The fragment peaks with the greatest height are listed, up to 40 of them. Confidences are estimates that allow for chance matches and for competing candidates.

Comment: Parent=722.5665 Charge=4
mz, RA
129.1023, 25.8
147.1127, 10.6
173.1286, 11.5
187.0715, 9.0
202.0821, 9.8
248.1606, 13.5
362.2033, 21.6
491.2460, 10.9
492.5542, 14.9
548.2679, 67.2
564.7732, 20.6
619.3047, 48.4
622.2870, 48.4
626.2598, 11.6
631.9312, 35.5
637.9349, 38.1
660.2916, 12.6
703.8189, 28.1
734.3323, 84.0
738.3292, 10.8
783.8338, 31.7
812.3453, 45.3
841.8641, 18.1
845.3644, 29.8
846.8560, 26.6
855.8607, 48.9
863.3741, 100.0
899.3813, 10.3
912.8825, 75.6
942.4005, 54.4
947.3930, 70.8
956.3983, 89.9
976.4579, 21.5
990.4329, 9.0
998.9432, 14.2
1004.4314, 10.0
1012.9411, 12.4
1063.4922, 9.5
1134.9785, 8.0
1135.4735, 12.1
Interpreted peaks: a1 at 129.1023, y1 at 147.1127, DA internal at 187.0715, SN internal at 202.0821, y2 at 248.1606, y3 at 362.2033, y4 at 491.2460, y5 at 548.2679, b9++ at 564.7732, y6 at 619.3047, b10++ at 622.2870, b16+++ at 637.9349, b11++ at 703.8189, y7 at 734.3323, b12++ at 783.8338, b13++ at 812.3453, y8-H2O at 845.3644, b14-H2O++ at 846.8560, b14++ at 855.8607, y8 at 863.3741, b15++ at 912.8825, b16-H2O++ at 947.3930, b16++ at 956.3983, y9 at 976.4579, b17-NH3++ at 1004.4314, b17++ at 1012.9411, y10 at 1063.4922, b19++ at 1134.9785, b19++ 13C at 1135.4735
Sequences that fit:
1. [Carbamidomethyl]-VSENRDRVDDYC[Carbamidomethyl]GSNSLEDAGENTK, probability 30%
2. VSE[Carbamidomethyl]NRDRVDDYC[Carbamidomethyl]GSNSLEDAGENTK, probability 10%
3. VSENRDRVD[Carbamidomethyl]DYC[Carbamidomethyl]GSNSLEDAGENTK, probability 10%
4. VSENRD[Carbamidomethyl]RVDDYC[Carbamidomethyl]GSNSLEDAGENTK, probability 10%
The site of the modification is ambiguous.
Measured neutral mass: 2886.237 Da

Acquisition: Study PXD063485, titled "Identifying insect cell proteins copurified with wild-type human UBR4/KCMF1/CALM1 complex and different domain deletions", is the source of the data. The sample analysed here came from Trichoplusia ni. Recorded for this sample: strain: High Five cells; material: purified recombinant human UBR4/KCMF1/CALM1 complex with copurified insect proteins; extract: HisTrap affinity and size-exclusion purification. Digestion protease: trypsin. Instrument and fragmentation method: Orbitrap Exploris 480, HCD.